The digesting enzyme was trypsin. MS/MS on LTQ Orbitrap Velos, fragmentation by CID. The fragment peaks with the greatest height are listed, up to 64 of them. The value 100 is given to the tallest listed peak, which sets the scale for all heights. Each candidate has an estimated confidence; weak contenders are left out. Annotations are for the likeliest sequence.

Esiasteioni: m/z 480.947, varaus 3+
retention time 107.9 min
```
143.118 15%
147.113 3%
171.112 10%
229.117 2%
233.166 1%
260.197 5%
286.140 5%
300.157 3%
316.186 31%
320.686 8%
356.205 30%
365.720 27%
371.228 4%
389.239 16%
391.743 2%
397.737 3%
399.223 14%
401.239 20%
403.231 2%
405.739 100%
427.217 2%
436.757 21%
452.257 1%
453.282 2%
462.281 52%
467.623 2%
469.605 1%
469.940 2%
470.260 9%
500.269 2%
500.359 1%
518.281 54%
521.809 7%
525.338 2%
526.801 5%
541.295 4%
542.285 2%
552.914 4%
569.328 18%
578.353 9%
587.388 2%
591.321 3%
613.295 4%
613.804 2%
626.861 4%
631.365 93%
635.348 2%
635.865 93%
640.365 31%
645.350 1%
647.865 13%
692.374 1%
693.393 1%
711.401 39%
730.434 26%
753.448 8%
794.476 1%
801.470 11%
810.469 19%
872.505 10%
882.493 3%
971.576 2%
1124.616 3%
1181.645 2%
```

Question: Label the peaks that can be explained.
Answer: y1 +K 147.113, y2 +L 260.197, y3 +E 389.239, y4 +E 518.281, y5 +I 631.365, y5^2+ 316.186, y6 +V 730.434, y6^2+ 365.720, y7 +A 801.470, y7^2+ 401.239, y8 +A 872.505, y8^2+ 436.757, y9 +V 971.576, y10^2+ +A 521.809, y11^2+ +L 578.353, y12^2+ +D 635.865, b2 +GI 171.112, b3 +D 286.140, b4 +L 399.223, b5 +A 470.260, b6 +V 569.328, b7 +A 640.365, b8 +A 711.401, b9 +V 810.469, b12 +IEE 1181.645, y3-H2O 371.228, y4-H2O 500.269, y12-H2O^2+ 626.861, b8-H2O 693.393, a2 143.118, internal-ID 229.117, internal-DLA 300.157

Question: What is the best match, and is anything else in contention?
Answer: GIDLAVAAVIEELK [very strong]

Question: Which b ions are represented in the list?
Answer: b2, b3, b4, b5, b6, b7, b8, b9 and b12.

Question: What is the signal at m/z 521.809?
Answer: The peak at m/z 521.809 comes from y10^2+, that is, the last 10 residues (AVAAVIEELK), charge 2+.

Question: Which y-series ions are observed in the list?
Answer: y1, y2, y3, y4, y5, y6, y7, y8, y9, y10, y11 and y12.